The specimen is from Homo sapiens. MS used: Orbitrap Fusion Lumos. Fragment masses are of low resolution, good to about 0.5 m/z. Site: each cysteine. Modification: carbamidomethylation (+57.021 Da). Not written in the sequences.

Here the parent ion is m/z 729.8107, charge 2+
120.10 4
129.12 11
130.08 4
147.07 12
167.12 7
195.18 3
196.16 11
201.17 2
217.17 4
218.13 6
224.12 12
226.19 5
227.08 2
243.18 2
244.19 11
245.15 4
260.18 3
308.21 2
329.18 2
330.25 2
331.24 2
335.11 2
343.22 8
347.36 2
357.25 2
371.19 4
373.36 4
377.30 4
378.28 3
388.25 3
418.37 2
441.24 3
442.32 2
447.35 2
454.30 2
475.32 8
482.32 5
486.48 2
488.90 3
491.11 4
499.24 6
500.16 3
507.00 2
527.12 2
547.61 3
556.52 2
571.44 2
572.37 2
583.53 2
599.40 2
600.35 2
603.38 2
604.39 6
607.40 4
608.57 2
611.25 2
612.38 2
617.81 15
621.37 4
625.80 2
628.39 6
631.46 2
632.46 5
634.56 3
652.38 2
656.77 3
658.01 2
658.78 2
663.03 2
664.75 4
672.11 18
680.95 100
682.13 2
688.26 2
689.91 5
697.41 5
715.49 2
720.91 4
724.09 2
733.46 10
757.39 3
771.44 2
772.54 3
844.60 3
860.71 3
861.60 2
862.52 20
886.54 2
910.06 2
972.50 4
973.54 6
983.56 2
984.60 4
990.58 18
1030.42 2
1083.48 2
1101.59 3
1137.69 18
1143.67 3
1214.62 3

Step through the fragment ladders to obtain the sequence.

For precursor m/z 729.8107 and charge 2+: neutral mass 1457.607 Da.

For the y series, read from the C-terminus and start from water plus a proton (19.018):
y1 147.07: +128.05 = K/Q
y2 260.18: +113.11 = L/I
y3 331.24: +71.06 = A
y4 418.37: +87.13 = S
y5 475.32: +56.95 = G
y6 604.39: +129.07 = E
y7 733.46: +129.07 = E
y8 862.52: +129.06 = E
y9 990.58: +128.06 = K/Q
y10 1137.69: +147.11 = F
Interval from the last y ion to the full peptide (MH+): 320.92 = a gap (residues unknown)

Partial sequence: [320.92 Da]F(K/Q)EEEGSAL(K/Q). L is written for L/I.

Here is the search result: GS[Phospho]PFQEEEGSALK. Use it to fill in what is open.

320.92 = GS[Phospho]P (calculated 321.073)
Calculated mass 1457.608 Da; observed 1457.607 Da.

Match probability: 99%
Marked peaks: 147.07 y1, 260.18 y2, 331.24 y3, 418.37 y4, 475.32 y5, 604.39 y6, 733.46 y7, 862.52 y8, 990.58 y9, 1137.69 y10, 617.81 y11(2+), 129.12 y1-H2O, 715.49 y7-H2O, 972.50 y9-H2O, 973.54 y9-NH3, 224.12 b3-H3PO4, 371.19 b4-H3PO4, 499.24 b5-H3PO4, 628.39 b6-H3PO4, 757.39 b7-H3PO4, 1030.42 b10-H3PO4, 1101.59 b11-H3PO4, 1214.62 b12-H3PO4, 441.24 a4, 680.95 prec-H3PO4(2+), 720.91 prec-H2O(2+), 120.10 imm. F